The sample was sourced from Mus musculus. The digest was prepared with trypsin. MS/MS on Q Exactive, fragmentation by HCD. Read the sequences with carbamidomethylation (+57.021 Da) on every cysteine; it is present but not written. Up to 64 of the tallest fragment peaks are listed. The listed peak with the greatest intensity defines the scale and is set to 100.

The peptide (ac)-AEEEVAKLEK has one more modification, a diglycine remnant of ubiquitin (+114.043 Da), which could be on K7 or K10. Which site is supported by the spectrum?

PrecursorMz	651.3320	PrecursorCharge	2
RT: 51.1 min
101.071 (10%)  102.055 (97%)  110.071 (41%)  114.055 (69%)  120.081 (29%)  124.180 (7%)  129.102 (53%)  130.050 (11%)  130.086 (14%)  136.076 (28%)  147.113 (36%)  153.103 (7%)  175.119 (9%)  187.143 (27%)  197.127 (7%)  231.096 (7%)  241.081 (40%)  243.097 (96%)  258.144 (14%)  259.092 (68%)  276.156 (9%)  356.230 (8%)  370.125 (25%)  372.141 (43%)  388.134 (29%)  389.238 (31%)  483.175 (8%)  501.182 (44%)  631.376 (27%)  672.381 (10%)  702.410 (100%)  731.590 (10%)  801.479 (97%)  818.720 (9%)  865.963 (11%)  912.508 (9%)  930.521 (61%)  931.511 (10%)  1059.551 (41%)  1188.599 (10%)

ion(s): y1 at 147.113, y2 at 276.156 and y3 at 389.238 | fits: K7 | does not fit: K10. The modified residue is K7: (ac)-AEEEVAK(gg)LEK.

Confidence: 99%
What each peak is:
  147.113 y1
  276.156 y2
  389.238 y3
  631.376 y4
  702.410 y5
  801.479 y6
  930.521 y7
  1059.551 y8
  1188.599 y9
  114.055 b1
  243.097 b2
  372.141 b3
  501.182 b4
  129.102 y1-18
  130.086 y1-17
  258.144 y2-18
  912.508 y7-18
  483.175 b4-18
  231.096 internal-EE-28
  241.081 internal-EE-18
  259.092 internal-EE
  356.230 internal-K(gg)L
  370.125 internal-EEE-18
  388.134 internal-EEE
  102.055 Imm-E